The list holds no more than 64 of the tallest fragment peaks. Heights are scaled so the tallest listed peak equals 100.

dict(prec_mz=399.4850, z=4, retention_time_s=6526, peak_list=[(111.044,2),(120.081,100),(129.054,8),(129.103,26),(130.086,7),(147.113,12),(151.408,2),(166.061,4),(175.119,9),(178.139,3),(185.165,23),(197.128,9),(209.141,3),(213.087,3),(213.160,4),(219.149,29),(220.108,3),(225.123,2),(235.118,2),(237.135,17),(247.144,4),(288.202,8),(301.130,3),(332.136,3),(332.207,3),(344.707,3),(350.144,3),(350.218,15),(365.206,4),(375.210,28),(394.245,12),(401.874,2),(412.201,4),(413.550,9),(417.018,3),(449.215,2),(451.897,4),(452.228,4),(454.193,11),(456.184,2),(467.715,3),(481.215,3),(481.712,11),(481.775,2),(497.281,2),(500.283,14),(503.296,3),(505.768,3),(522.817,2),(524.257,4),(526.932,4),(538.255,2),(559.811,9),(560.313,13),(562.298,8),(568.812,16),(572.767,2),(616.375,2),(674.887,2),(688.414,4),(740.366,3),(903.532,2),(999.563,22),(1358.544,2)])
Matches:
1. FVLVHPDVKNWIK	99%
Mods: none
Bonds covered: 7 of 12
From protein: Crooked neck-like protein 1 (CRNKL1, Q9BZJ0)
Residues: 369-381
Organism: Homo sapiens
Neutral mass: 1593.911 Da
What each peak is: 147.113 (y_1); 560.313 (y_4); 688.414 (y_5); 344.707 (y_5^2+); 394.245 (y_6^2+); 999.563 (y_8); 500.283 (y_8^2+); 568.812 (y_9^2+); 674.887 (y_11^2+); 247.144 (b_2); 129.103 (y_1-18); 130.086 (y_1-17); 559.811 (y_9-18^2+); 219.149 (a_2); 185.165 (int VL-28); 209.141 (int VH-28); 213.087 (int PD); 213.160 (int VL); 235.118 (int HP); 237.135 (int VH); 301.130 (int NW); 350.144 (int HPD); 350.218 (int LVH); 449.215 (int VHPD); 740.366 (int PDVKNW); 120.081 (immonium F)

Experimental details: The sample originates from Homo sapiens. The digest was prepared with trypsin. The fragments were produced by HCD.